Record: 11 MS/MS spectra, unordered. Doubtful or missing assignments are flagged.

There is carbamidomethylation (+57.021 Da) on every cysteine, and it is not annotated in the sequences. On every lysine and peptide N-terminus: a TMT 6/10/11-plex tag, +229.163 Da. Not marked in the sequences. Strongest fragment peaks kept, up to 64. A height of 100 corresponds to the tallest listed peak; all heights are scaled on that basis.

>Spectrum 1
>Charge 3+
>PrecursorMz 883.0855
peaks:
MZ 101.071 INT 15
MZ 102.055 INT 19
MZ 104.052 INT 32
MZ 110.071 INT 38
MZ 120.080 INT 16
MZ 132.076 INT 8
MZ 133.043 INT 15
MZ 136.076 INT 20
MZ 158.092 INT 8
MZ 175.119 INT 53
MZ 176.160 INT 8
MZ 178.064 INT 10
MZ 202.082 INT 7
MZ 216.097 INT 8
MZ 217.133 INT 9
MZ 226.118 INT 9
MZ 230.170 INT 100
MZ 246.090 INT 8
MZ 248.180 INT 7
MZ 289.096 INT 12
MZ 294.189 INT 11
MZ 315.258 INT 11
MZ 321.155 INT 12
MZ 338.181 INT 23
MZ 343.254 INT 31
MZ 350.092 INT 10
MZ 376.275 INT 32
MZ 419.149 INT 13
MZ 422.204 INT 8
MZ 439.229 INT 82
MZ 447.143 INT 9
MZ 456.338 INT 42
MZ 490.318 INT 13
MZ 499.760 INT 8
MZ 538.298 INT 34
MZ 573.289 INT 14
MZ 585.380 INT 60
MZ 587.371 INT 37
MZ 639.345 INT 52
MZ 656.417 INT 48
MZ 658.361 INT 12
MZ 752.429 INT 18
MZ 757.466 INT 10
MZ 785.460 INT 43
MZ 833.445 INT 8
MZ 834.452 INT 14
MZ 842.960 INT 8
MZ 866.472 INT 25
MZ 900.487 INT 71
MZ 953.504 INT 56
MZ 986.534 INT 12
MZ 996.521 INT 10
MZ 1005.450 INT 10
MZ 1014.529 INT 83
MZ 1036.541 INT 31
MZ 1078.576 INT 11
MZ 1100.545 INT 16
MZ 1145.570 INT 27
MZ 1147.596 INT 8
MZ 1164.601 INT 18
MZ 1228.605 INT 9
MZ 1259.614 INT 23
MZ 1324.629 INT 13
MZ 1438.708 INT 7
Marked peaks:
mz,ion
175.119,y1
338.181,y2
439.229,y3
538.298,y4
639.345,y5
752.429,y6
866.472,y7
953.504,y8
1100.545,y9
1228.605,y10
343.254,b1
456.338,b2
585.380,b3
656.417,b4
785.460,b5
900.487,b6
1014.529,b7
1145.570,b8
1259.614,b9
158.092,y1-NH3
321.155,y2-NH3
422.204,y3-NH3
1036.541,y9-CH4SO
1164.601,y10-CH4SO
1324.629,y11-CH4SO
996.521,b7-H2O
315.258,a1
757.466,a5
986.534,a7
202.082,internal SN
246.090,internal NM
289.096,internal CQ
101.071,immonium Q
102.055,immonium E
104.052,immonium M
133.043,immonium C(cam)
136.076,immonium Y
230.170,cleaved tag
Likeliest peptide: LIEAEDNMNCQM[Oxidation]SNITVTYR, 99%
Modifications: oxidation on M12 | Calculated monoisotopic mass: 2646.2291 Da | Precursor neutral mass: 2646.235 Da

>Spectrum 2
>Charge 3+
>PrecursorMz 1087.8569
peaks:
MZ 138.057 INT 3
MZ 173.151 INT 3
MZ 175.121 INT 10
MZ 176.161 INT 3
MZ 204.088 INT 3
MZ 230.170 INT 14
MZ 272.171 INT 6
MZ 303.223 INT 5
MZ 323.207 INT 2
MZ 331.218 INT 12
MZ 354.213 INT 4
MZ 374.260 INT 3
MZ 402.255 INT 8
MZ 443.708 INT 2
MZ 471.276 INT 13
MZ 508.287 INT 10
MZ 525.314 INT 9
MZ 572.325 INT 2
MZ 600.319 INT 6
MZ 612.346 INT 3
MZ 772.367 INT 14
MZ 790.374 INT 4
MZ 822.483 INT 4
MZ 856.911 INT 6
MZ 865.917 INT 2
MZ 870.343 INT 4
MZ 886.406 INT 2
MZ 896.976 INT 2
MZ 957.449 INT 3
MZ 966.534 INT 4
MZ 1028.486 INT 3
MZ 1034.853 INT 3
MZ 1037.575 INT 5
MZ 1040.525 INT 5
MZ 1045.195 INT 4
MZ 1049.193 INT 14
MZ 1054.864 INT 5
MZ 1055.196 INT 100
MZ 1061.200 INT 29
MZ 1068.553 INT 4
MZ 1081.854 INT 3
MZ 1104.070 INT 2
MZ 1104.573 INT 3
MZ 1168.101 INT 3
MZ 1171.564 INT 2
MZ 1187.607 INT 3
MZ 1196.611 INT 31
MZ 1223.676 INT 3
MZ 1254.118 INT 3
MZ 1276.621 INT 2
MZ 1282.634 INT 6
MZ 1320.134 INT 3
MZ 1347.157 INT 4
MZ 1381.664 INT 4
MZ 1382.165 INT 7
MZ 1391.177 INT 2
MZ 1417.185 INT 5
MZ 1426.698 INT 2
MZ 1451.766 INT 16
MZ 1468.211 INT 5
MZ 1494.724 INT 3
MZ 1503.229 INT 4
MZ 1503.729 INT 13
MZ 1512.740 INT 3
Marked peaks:
mz,ion
175.121,y1
525.314,y5
612.346,y6
822.483,y8
966.534,y10
1037.575,y11
1223.676,y13
1451.766,y15
896.976,y19 2+
1068.553,y24 2+
1104.070,y25 2+
1168.101,y27 2+
1196.611,y28 2+
1254.118,y29 2+
1282.634,y30 2+
1347.157,y31 2+
331.218,b1
402.255,b2
870.343,b6
354.213,y3-NH3
508.287,y5-NH3
1187.607,y28-H2O 2+
1381.664,y32-H3PO4 2+
1417.185,y33-H3PO4 2+
471.276,b3-H3PO4
600.319,b4-H3PO4
772.367,b6-H3PO4
886.406,b8-H3PO4
957.449,b9-H3PO4
1028.486,b10-H3PO4
856.911,b19-H3PO4 2+
1276.621,b28-H3PO4 2+
1320.134,b29-H3PO4 2+
303.223,a1
374.260,a2
1055.196,p-H3PO4 3+
1081.854,p-H2O 3+
230.170,cleaved tag
1104.573,y25 2+ isotope
1382.165,y32-H3PO4 2+ isotope
Likeliest peptide: TAS[Phospho]EGDGGAAGGAGTAGGRPMSVAGSPLSPGPVR, 99%
Modifications: phosphorylation on S3 | Calculated monoisotopic mass: 3260.5448 Da | Organism: Rattus norvegicus | Precursor neutral mass: 3260.549 Da

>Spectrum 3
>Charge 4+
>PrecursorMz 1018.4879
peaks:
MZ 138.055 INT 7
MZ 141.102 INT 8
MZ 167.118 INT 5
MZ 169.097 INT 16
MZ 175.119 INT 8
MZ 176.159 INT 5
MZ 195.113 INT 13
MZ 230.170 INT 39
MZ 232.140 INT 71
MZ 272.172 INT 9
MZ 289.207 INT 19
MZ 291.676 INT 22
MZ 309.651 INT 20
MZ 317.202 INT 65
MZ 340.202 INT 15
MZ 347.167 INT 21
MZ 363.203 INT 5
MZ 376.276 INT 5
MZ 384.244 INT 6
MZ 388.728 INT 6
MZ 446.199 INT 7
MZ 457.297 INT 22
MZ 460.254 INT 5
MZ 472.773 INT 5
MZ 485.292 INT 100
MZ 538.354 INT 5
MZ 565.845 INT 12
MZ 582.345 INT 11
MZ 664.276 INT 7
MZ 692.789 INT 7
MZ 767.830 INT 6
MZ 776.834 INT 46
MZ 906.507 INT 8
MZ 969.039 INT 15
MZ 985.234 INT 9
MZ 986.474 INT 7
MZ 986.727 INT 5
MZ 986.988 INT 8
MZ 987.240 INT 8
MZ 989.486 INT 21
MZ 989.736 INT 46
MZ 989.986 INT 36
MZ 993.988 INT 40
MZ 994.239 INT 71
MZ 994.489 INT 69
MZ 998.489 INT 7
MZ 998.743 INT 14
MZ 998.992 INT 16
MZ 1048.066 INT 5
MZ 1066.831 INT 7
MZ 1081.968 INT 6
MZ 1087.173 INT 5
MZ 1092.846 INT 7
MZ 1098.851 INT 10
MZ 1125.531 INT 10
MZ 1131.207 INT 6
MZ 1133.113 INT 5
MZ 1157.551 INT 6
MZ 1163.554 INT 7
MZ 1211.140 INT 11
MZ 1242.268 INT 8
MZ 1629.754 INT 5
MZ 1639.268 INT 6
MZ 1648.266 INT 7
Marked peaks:
mz,ion
175.119,y1
232.140,y2
347.167,y3
309.651,y5 2+
446.199,y8 2+
664.276,y12 2+
692.789,y13 2+
776.834,y15 2+
317.202,b1
485.292,b3
582.345,b4
906.507,b16 2+
1048.066,b19 2+
1133.113,b21 2+
767.830,y15-H2O 2+
1211.140,b23-H3PO4 2+
289.207,a1
457.297,a3
993.988,p-H3PO4 4+
141.102,internal PA-CO
167.118,internal PP-CO
169.097,internal PA
195.113,internal PP
363.203,internal PAPP
460.254,internal PAPPP
230.170,cleaved tag
994.239,p-H3PO4 4+ isotope
994.489,p-H3PO4 4+ 2nd isotope
Likeliest peptide: SPAPPPPAVFPAARPEPGEGLSS[Phospho]PAGGSYETGDRDDGR, 85%; SPAPPPPAVFPAARPEPGEGLS[Phospho]SPAGGSYETGDRDDGR, 5%
Localization is not certain.
Modifications: phosphorylation on S23 | Calculated monoisotopic mass: 4069.9010 Da | Organism: Rattus norvegicus | Precursor neutral mass: 4069.922 Da

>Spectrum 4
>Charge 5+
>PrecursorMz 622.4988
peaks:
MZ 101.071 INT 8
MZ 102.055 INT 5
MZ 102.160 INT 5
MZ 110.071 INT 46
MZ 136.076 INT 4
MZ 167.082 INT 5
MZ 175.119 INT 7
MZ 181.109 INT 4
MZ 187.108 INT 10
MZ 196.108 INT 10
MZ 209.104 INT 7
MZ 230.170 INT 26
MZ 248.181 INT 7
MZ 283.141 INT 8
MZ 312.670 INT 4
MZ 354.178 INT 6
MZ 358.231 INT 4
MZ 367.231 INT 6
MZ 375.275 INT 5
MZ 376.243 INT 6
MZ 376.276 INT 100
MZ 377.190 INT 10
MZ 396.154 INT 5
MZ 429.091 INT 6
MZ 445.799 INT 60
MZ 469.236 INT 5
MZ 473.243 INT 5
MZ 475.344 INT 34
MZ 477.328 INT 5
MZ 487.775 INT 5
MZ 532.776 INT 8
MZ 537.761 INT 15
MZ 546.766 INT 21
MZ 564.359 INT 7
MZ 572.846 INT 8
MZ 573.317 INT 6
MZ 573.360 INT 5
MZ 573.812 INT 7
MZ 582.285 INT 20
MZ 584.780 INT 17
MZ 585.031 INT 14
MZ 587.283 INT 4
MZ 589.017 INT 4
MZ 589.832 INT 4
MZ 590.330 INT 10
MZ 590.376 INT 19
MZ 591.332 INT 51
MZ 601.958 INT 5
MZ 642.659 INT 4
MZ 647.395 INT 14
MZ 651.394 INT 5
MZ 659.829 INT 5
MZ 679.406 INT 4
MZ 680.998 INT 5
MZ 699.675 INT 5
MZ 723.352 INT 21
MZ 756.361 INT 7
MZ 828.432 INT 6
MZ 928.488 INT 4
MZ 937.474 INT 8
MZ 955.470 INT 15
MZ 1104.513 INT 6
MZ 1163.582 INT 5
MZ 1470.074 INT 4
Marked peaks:
mz,ion
376.276,y1
475.344,y2
590.376,y3
647.395,y4
367.231,b1
312.670,b3 2+
377.190,b4 2+
955.470,b6
546.766,b7 2+
1163.582,b8
582.285,b8 2+
723.352,b11 2+
828.432,b13 2+
937.474,b6-H2O
469.236,b6-H2O 2+
537.761,b7-H2O 2+
181.109,internal HA-CO
209.104,internal HA
283.141,internal PGQ
354.178,internal APGQ
101.071,immonium Q
102.055,immonium E
110.071,immonium H
230.170,cleaved tag
Likeliest peptide: HQEETTHAPGQPLHCSTGS[Phospho]PGDVK, 55%; HQEETTHAPGQPLHCS[Phospho]TGSPGDVK, 30%; HQEETTHAPGQPLHCST[Phospho]GSPGDVK, 10%
Localization is not certain.
Precursor neutral mass: 3107.458 Da

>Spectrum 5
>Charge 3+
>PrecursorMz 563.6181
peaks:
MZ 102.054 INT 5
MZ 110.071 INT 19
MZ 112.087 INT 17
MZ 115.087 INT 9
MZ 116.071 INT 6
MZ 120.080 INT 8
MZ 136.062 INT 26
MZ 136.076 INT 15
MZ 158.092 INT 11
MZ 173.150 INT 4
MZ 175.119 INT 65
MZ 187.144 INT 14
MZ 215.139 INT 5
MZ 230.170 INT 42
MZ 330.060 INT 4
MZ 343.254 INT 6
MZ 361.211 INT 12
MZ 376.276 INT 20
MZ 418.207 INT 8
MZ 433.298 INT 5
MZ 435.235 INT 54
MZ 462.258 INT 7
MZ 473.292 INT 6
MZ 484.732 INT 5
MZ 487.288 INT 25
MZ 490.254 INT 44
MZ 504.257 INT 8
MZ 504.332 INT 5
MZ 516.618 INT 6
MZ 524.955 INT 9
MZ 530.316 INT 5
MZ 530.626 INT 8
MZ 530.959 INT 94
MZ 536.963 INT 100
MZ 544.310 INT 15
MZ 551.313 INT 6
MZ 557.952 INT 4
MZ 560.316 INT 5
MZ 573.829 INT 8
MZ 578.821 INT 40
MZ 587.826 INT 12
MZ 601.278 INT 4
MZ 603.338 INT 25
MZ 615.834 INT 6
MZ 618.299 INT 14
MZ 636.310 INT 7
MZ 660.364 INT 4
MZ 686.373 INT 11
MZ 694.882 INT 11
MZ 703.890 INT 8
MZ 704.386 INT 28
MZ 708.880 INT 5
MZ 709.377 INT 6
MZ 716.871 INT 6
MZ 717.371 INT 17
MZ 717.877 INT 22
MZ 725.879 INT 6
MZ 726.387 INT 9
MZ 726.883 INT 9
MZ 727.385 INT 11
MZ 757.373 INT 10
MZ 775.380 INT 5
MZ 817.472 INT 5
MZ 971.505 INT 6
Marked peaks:
mz,ion
175.119,y1
435.235,y3
361.211,b1
490.254,b2
603.338,b3
704.386,b4
817.472,b5
487.288,b6 2+
544.310,b7 2+
158.092,y1-NH3
418.207,y3-NH3
504.257,y4-H3PO4
618.299,y5-H3PO4
551.313,y9-H3PO4 2+
615.834,y10-H3PO4 2+
686.373,b4-H2O
578.821,b8-H3PO4 2+
708.880,b10-H3PO4 2+
462.258,a2
530.959,p-H3PO4 3+
187.144,internal IT-CO
215.139,internal IT
102.054,immonium E
112.087,immonium R-NH3
136.076,immonium Y
230.170,cleaved tag
709.377,b10-H3PO4 2+ isotope
Likeliest peptide: MEITIRNS[Phospho]PYR, 99%
Modifications: phosphorylation on S8 | Calculated monoisotopic mass: 1687.8320 Da | Precursor neutral mass: 1687.832 Da

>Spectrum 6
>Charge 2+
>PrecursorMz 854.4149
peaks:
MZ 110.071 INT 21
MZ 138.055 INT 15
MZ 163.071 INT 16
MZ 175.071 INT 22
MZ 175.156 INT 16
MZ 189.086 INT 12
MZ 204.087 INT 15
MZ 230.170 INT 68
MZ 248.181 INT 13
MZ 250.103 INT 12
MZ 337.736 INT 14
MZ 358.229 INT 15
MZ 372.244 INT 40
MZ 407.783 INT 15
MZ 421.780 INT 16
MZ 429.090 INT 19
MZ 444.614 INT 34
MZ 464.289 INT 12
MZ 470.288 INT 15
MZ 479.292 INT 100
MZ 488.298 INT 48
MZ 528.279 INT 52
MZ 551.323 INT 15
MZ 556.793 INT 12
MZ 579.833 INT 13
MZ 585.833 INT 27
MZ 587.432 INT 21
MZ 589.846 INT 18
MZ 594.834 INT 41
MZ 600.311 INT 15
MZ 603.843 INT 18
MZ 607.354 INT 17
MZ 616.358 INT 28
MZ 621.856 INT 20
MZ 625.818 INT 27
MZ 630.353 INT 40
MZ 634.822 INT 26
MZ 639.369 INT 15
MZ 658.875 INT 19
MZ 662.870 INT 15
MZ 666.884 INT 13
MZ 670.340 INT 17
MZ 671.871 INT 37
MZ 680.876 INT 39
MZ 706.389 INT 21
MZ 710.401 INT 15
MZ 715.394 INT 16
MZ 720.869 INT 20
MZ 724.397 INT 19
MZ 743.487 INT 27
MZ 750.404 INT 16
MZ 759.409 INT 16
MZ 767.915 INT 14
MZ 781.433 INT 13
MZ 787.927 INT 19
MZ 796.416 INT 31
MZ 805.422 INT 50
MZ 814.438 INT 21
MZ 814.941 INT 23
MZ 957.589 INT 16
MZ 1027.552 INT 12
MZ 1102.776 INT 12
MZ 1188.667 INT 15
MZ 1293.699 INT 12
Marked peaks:
mz,ion
607.354,y4
805.422,b5
230.170,cleaved tag
Likeliest peptide: EELFGES[Phospho]SSGK, 50%
Precursor neutral mass: 1706.815 Da

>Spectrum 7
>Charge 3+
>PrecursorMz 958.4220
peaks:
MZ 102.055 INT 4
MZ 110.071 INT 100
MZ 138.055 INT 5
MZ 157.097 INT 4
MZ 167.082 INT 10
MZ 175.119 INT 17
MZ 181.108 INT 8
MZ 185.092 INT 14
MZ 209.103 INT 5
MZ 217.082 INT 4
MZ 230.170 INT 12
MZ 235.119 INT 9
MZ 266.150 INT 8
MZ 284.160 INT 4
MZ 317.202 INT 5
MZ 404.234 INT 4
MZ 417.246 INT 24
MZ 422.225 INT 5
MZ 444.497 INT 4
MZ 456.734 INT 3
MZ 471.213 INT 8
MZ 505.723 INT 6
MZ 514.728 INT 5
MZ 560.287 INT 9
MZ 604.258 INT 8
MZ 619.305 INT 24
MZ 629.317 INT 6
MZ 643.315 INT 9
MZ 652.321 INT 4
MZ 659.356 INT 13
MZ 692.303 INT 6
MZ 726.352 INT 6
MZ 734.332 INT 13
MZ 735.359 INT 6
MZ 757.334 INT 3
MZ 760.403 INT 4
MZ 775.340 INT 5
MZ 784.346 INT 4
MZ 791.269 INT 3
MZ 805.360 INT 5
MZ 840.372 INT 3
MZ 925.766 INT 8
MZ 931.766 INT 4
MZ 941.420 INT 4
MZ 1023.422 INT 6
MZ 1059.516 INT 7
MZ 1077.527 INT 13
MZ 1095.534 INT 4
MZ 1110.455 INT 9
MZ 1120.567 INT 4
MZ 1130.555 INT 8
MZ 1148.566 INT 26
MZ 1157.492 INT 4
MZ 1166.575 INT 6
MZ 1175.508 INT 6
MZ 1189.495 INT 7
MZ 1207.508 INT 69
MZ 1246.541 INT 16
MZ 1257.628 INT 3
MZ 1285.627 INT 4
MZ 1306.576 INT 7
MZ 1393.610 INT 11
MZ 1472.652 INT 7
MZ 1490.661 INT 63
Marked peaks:
mz,ion
175.119,y1
417.246,y3
619.305,y5
734.332,y6
1023.422,y9
1110.455,y10
1207.508,y11
604.258,y11 2+
1306.576,y12
1393.610,y13
1490.661,y14
317.202,b1
404.234,b2
757.334,b5
1175.508,b9
1246.541,b10
692.303,b11 2+
784.346,b13 2+
1189.495,y11-H2O
1472.652,y14-H2O
805.360,y15-H2O 2+
560.287,b4-H3PO4
659.356,b5-H3PO4
760.403,b6-H3PO4
840.372,b6-H2O
941.420,b7-H2O
1077.527,b9-H3PO4
1157.492,b9-H2O
1148.566,b10-H3PO4
1285.627,b11-H3PO4
643.315,b11-H3PO4 2+
735.359,b13-H3PO4 2+
775.340,b13-H2O 2+
925.766,p-H3PO4 3+
157.097,internal PS-CO
167.082,internal PS-H2O
181.108,internal AH-CO
185.092,internal PS
209.103,internal AH
217.082,internal SE
235.119,internal HP
266.150,internal PSV-H2O
284.160,internal PSV
102.055,immonium E
110.071,immonium H
230.170,cleaved tag
Likeliest peptide: SSS[Phospho]SVTTSEAHPSVPSSSDDSDLER, 50%; SSSS[Phospho]VTTSEAHPSVPSSSDDSDLER, 40%
Localization is not certain.
Precursor neutral mass: 2872.244 Da

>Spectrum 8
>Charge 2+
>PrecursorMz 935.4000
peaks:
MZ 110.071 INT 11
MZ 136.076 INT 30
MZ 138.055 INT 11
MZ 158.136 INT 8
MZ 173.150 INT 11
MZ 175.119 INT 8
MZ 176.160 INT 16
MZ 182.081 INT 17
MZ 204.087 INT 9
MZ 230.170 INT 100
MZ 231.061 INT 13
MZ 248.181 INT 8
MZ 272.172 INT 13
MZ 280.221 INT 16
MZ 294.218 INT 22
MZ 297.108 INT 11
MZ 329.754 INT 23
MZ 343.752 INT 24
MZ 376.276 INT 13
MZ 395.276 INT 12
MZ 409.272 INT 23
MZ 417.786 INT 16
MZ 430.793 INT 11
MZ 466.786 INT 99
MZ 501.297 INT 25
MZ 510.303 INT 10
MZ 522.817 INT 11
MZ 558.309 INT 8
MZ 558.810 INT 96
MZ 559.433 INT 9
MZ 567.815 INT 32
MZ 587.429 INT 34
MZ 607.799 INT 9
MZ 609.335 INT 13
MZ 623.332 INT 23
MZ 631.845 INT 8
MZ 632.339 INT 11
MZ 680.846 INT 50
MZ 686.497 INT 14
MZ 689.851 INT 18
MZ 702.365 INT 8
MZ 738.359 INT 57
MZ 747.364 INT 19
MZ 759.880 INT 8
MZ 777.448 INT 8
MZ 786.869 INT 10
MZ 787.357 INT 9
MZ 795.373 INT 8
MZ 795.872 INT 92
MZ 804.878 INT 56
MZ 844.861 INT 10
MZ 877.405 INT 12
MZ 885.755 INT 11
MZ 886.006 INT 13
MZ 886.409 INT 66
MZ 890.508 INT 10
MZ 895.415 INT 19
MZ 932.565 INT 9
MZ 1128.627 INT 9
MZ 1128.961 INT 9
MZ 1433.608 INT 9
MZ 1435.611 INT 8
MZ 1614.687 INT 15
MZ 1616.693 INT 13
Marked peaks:
mz,ion
182.081,y1
297.108,y2
587.429,b1
686.497,b2
932.565,b4
607.799,b6 2+
844.861,b10 2+
501.297,b5-H3PO4 2+
558.810,b6-H3PO4 2+
623.332,b7-H3PO4 2+
680.846,b8-H3PO4 2+
738.359,b9-H3PO4 2+
795.872,b10-H3PO4 2+
559.433,a1
886.409,p-H3PO4 2+
231.061,internal DD
136.076,immonium Y
230.170,cleaved tag
Likeliest peptide: KVMDS[Phospho]DEDDDY, 99%
Modifications: phosphorylation on S5 | Calculated monoisotopic mass: 1868.7793 Da | Precursor neutral mass: 1868.785 Da

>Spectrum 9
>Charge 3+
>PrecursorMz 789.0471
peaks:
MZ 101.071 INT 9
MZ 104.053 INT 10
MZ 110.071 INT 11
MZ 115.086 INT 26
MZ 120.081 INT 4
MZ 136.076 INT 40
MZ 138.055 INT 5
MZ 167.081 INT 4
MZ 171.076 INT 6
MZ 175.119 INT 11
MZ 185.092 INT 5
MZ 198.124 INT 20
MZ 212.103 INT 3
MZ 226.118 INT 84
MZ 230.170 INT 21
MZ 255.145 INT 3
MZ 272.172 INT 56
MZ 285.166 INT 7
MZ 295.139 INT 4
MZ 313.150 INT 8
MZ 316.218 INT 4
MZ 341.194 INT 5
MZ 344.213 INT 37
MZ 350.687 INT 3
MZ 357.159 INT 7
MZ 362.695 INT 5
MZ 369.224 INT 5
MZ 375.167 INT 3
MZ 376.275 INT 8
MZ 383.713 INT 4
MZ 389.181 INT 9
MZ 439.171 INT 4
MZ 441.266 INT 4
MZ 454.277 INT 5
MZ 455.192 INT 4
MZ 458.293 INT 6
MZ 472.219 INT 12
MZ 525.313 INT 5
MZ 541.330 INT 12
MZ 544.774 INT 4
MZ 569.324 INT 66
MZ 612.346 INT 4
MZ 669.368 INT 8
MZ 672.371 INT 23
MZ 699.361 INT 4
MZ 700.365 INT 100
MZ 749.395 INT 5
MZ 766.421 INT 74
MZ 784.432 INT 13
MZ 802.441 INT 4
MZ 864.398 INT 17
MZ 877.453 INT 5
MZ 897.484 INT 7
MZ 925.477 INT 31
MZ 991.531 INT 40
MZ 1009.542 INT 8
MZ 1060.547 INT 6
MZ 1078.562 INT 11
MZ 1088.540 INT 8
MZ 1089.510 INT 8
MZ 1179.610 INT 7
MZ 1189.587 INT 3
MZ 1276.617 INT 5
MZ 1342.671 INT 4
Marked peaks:
mz,ion
175.119,y1
272.172,y2
439.171,y3
864.398,y8
1089.510,y10
344.213,b1
441.266,b2
569.324,b3
700.365,b4
925.477,b6
1088.540,b7
1189.587,b8
1276.617,b9
255.145,y2-NH3
341.194,y3-H3PO4
454.277,y4-H3PO4
525.313,y5-H3PO4
612.346,y6-H3PO4
669.368,y7-H3PO4
375.167,y7-H2O 2+
766.421,y8-H3PO4
383.713,y8-H3PO4 2+
991.531,y10-H3PO4
1078.562,y11-H3PO4
1179.610,y12-H3PO4
1342.671,y13-H3PO4
316.218,a1
541.330,a3
672.371,a4
897.484,a6
1060.547,a7
167.081,internal SP-H2O
185.092,internal SP
198.124,internal PQ-CO
226.118,internal PQ
295.139,internal SPQ-H2O
313.150,internal SPQ
357.159,internal PQM
389.181,internal PQY
101.071,immonium Q
104.053,immonium M
136.076,immonium Y
230.170,cleaved tag
Likeliest peptide: NPQMPQYTSPQPGSALS[Phospho]PR, 99%
Modifications: phosphorylation on S17 | Calculated monoisotopic mass: 2364.1136 Da | Organism: Rattus norvegicus | Precursor neutral mass: 2364.119 Da

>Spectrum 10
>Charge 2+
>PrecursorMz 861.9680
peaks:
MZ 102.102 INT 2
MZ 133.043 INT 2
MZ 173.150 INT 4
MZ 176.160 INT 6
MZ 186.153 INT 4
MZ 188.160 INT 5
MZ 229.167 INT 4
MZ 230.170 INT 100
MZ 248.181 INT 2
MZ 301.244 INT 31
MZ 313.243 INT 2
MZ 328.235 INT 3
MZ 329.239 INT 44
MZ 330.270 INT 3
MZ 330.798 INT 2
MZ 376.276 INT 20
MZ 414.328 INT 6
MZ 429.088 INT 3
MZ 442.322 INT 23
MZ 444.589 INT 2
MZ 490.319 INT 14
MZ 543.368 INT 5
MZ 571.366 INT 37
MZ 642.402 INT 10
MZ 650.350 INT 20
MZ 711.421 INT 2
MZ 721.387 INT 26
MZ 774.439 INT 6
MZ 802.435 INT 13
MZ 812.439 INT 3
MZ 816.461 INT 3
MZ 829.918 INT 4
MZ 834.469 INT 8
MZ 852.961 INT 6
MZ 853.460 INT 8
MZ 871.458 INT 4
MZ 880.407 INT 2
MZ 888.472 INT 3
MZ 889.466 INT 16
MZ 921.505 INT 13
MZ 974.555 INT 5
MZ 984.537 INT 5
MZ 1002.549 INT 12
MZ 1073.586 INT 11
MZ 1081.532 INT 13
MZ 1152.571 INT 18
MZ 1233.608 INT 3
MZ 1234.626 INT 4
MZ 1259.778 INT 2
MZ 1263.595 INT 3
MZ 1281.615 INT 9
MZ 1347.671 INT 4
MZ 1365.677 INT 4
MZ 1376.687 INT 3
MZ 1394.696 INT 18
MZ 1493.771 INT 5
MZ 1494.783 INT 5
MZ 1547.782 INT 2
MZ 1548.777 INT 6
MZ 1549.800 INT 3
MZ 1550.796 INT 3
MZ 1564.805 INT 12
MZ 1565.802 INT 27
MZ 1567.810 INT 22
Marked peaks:
mz,ion
376.276,y1
490.319,y2
650.350,y3
721.387,y4
834.469,y5
921.505,y6
1081.532,y7
1152.571,y8
1281.615,y9
1394.696,y10
329.239,b1
442.322,b2
571.366,b3
642.402,b4
802.435,b5
889.466,b6
1002.549,b7
1073.586,b8
1233.608,b9
1347.671,b10
1263.595,y9-H2O
1376.687,y10-H2O
871.458,b6-H2O
984.537,b7-H2O
301.244,a1
414.328,a2
543.368,a3
774.439,a5
974.555,a7
852.961,p-H2O 2+
853.460,p-NH3 2+
133.043,immonium C(cam)
230.170,cleaved tag
Likeliest peptide: VLEACSIACNK, 99%
Modifications: only the fixed ones | Calculated monoisotopic mass: 1721.9210 Da | Organism: Rattus norvegicus | Precursor neutral mass: 1721.921 Da

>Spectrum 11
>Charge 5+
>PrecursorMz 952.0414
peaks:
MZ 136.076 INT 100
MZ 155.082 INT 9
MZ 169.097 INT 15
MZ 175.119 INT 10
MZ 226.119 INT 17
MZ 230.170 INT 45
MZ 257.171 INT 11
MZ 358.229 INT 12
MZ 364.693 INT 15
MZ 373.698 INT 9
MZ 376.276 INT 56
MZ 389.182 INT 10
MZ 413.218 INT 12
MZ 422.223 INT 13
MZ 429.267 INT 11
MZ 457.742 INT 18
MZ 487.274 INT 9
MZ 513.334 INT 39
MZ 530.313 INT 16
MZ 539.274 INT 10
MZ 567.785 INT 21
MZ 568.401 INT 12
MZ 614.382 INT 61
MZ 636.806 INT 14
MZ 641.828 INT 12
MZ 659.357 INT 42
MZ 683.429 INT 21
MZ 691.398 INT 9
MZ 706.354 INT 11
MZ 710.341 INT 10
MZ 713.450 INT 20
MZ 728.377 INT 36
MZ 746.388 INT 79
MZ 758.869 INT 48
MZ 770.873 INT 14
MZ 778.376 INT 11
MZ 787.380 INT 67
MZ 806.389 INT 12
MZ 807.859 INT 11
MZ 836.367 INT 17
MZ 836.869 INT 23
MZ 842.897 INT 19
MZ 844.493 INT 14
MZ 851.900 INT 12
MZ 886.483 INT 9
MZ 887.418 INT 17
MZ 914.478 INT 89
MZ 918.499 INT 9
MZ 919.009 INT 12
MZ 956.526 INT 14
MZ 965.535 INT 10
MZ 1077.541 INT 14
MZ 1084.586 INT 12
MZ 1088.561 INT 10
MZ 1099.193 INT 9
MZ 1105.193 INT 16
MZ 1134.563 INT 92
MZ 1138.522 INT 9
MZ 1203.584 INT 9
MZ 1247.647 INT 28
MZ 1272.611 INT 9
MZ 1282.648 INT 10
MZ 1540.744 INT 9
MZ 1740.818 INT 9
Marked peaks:
mz,ion
376.276,y1
513.334,y2
257.171,y2 2+
614.382,y3
713.450,y4
844.493,y5
487.274,y6 2+
1088.561,y7
1203.584,y8
807.859,y11 2+
836.367,y12 2+
358.229,b1
429.267,b2
530.313,b3
659.357,b4
746.388,b5
914.478,b7
1077.541,b8
1134.563,b9
1247.647,b10
965.535,b14 2+
1272.611,y9-H3PO4
636.806,y9-H3PO4 2+
710.341,y10-H3PO4 2+
758.869,y11-H3PO4 2+
787.380,y12-H3PO4 2+
851.900,y13-H3PO4 2+
887.418,y14-H3PO4 2+
728.377,b5-H2O
886.483,a7
155.082,internal GP
169.097,internal PA
389.182,internal PAYG
568.401,internal PLK
683.429,internal PLKD
136.076,immonium Y
230.170,cleaved tag
836.869,y12 2+ isotope
Likeliest peptide: QATESPAYGIPLKDGS[Phospho]EQTDEEAEGPFS[Phospho]DDEMVTHK, 70%; QATESPAYGIPLKDGSEQT[Phospho]DEEAEGPFS[Phospho]DDEMVTHK, 30%
Localization is not certain.
Precursor neutral mass: 4755.171 Da

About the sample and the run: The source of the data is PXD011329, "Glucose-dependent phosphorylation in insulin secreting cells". Sample: Rattus norvegicus. The enzyme used for digestion was trypsin. Spectrometer: LTQ Orbitrap Elite.